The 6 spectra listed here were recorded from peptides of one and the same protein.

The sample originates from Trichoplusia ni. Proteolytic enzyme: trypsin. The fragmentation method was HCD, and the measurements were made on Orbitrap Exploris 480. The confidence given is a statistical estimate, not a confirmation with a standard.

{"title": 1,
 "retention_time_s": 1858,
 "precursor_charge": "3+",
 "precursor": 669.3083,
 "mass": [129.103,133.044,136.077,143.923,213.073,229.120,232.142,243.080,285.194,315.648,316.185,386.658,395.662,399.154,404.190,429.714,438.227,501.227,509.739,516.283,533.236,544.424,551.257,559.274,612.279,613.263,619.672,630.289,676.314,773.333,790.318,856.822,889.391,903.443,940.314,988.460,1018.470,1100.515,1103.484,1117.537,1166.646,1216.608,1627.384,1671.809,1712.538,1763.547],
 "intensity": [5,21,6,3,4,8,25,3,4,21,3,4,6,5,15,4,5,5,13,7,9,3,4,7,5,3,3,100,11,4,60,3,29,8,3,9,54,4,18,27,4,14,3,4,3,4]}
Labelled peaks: y2 = 232.142, y4 = 404.190, y5 = 533.236, y6 = 630.289, y6^2 = 315.648, y7 = 790.318, y7^2 = 395.662, y8 = 889.391, y9 = 988.460, y10 = 1103.484, b3 = 285.194, b6 = 516.283, b7 = 676.314, b9 = 903.443, b10 = 1018.470, b10^2 = 509.739, b11 = 1117.537, b11^2 = 559.274, b12 = 1216.608, y6-18 = 612.279, y6-17 = 613.263, y7-18^2 = 386.658, b8-17 = 773.333, b10-17^2 = 501.227, b11-17 = 1100.515, int(ID) = 229.120, int(PEGD) = 399.154, imm(C(cam)) = 133.044
Peptide matches:
1) KGVSGSC(+57.02)NIDVVC(+57.02)PEGDGR 0.99

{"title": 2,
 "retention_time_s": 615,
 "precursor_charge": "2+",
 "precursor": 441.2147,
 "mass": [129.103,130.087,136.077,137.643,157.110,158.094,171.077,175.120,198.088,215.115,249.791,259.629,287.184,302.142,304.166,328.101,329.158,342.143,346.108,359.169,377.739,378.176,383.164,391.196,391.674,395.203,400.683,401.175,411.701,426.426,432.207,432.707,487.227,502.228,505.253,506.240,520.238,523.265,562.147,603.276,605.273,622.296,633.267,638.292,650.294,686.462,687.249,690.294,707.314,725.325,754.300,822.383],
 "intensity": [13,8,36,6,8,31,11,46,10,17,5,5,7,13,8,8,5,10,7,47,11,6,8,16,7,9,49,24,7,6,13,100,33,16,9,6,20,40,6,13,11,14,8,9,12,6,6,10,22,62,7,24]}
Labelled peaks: y1 = 175.120, y3 = 395.203, y4 = 523.265, y5 = 638.292, y6 = 725.325, b3 = 359.169, b4 = 487.227, b5 = 650.294, b6 = 707.314, y1-18 = 157.110, y1-17 = 158.094, y2-17 = 215.115, y3-17 = 378.176, y4-18 = 505.253, y4-17 = 506.240, b3-17 = 342.143, b5-17 = 633.267, b6-17 = 690.294, a5 = 622.296, prec-18^2 = 432.207, prec-17^2 = 432.707, imm(Y) = 136.077
Peptide matches:
1) RSDQYGR 0.99

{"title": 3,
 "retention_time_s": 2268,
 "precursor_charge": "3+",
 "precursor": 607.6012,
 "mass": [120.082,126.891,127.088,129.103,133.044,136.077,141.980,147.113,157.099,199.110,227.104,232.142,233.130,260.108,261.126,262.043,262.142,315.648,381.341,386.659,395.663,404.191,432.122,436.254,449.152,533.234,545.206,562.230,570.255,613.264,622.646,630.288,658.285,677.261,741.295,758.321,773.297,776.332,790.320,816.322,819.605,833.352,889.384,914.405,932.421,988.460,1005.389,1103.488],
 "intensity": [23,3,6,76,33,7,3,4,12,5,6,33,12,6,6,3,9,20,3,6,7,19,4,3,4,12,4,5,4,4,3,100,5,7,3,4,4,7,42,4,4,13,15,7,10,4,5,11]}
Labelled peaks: y2 = 232.142, y4 = 404.191, y5 = 533.234, y6 = 630.288, y6^2 = 315.648, y7 = 790.320, y7^2 = 395.663, y8 = 889.384, y9 = 988.460, y10 = 1103.488, b8 = 833.352, b9 = 932.421, y6-17 = 613.264, y7-17 = 773.297, y7-18^2 = 386.659, b8-17 = 816.322, b9-18 = 914.405, int(PE-28) = 199.110, int(PE) = 227.104, int(VC(+57.02)) = 260.108, imm(C(cam)) = 133.044
Peptide matches:
1) VSGSC(+57.02)NIDVVC(+57.02)PEGDGR 0.99

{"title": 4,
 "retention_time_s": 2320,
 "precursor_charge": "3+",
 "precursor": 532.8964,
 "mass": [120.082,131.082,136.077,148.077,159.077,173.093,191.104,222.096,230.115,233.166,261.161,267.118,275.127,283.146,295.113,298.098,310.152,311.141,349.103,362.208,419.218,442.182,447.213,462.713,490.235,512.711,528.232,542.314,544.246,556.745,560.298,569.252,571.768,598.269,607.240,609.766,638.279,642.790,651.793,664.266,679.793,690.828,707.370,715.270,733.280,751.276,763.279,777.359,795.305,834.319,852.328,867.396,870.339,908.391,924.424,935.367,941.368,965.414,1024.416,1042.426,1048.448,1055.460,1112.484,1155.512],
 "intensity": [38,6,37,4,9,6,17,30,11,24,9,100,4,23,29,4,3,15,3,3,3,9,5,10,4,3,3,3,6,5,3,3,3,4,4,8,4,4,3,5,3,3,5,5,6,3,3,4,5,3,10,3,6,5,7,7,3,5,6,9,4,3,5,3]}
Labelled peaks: y2 = 191.104, y7 = 733.280, y8 = 870.339, y9 = 941.368, y10 = 1042.426, y11 = 1155.512, y12^2 = 651.793, b2 = 295.113, b3 = 442.182, b10^2 = 609.766, y2-18 = 173.093, y3-18 = 230.115, y7-18 = 715.270, y8-18 = 852.328, y10-18 = 1024.416, y10-18^2 = 512.711, y11-18^2 = 569.252, y12-18^2 = 642.790, a2 = 267.118, int(GT-28) = 131.082, int(GT) = 159.077, int(FL-28) = 233.166, int(FL) = 261.161, int(HH) = 275.127, int(YF-28) = 283.146, int(HC(+57.02)) = 298.098, int(TAH) = 310.152, int(YF) = 311.141, int(C(+57.02)GM) = 349.103, int(FLT) = 362.208, int(TAHH) = 447.213, imm(F) = 120.082, imm(Y) = 136.077
Peptide matches:
1) MYFLTAHHC(+57.02)GMGTA 0.99

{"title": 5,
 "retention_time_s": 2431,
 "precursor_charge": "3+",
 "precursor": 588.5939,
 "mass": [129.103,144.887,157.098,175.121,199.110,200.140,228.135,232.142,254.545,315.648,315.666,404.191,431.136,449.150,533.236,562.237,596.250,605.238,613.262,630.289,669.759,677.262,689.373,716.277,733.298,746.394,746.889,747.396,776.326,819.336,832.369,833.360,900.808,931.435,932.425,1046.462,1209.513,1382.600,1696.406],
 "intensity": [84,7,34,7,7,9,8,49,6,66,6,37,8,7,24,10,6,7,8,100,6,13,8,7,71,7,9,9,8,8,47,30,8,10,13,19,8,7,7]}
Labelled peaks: y1 = 175.121, y2 = 232.142, y4 = 404.191, y5 = 533.236, y6 = 630.289, y6^2 = 315.648, y7 = 733.298, y8 = 832.369, y9 = 931.435, y10 = 1046.462, b2 = 157.098, b7 = 605.238, b10 = 932.425, y6-17 = 613.262, y7-17 = 716.277, a2 = 129.103, int(NI-28) = 200.140, int(NI) = 228.135
Peptide matches:
1) GVSGSCNIDVVCPEGDGR 0.99

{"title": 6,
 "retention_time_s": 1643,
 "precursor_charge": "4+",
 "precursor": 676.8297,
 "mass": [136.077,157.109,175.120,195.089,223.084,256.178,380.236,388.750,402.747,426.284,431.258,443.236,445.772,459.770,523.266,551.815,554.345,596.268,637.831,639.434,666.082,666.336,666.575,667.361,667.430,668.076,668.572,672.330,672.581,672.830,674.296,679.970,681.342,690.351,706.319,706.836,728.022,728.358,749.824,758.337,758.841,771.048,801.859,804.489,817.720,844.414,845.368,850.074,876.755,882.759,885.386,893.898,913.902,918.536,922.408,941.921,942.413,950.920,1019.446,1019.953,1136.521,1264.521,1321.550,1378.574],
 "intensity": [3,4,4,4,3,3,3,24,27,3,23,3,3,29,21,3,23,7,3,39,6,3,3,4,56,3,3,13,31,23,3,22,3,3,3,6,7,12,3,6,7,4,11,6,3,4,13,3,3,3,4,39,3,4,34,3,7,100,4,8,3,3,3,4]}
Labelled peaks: y1 = 175.120, y4 = 523.266, y13^2 = 706.836, y14^2 = 758.337, y15^2 = 801.859, y16^2 = 845.368, y17^2 = 893.898, y17^3 = 596.268, y18^2 = 922.408, y19^2 = 950.920, y20^2 = 1019.446, y20^3 = 679.970, y25^3 = 850.074, b2 = 256.178, b4 = 426.284, b5 = 554.345, b6 = 667.430, b7 = 804.489, b7^2 = 402.747, b8^2 = 431.258, b9 = 918.536, b9^2 = 459.770, b11^2 = 551.815, b14^2 = 690.351, b22^3 = 728.022, y1-18 = 157.109, y10-17 = 1136.521, y14-17^2 = 749.824, y17-17^2 = 885.386, y18-17^2 = 913.902, y19-18^2 = 941.921, y19-17^2 = 942.413, b13-18^2 = 637.831, b14-18^2 = 681.342, a6 = 639.434, prec-18^4 = 672.330, prec-17^4 = 672.581, int(HG) = 195.089, imm(Y) = 136.077, prec-17^4 M+1 = 672.830, b22^3 M+1 = 728.358, y14^2 M+1 = 758.841, y20^2 M+1 = 1019.953
Peptide matches:
1) RVLGQLHGGPSSCSATGTNRSDQYGR 0.99

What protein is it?
Protease 1 (P15636, Achromobacter lyticus).

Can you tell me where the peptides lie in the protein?
KGVSGSCNIDVVCPEGDGR (205-223), GVSGSCNIDVVCPEGDGR (206-223), VSGSCNIDVVCPEGDGR (207-223), MYFLTAHHCGMGTA (255-268), RVLGQLHGGPSSCSATGTNRSDQYGR (409-434), RSDQYGR (428-434).

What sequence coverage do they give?
Of 653 residues, they cover 59 (9%).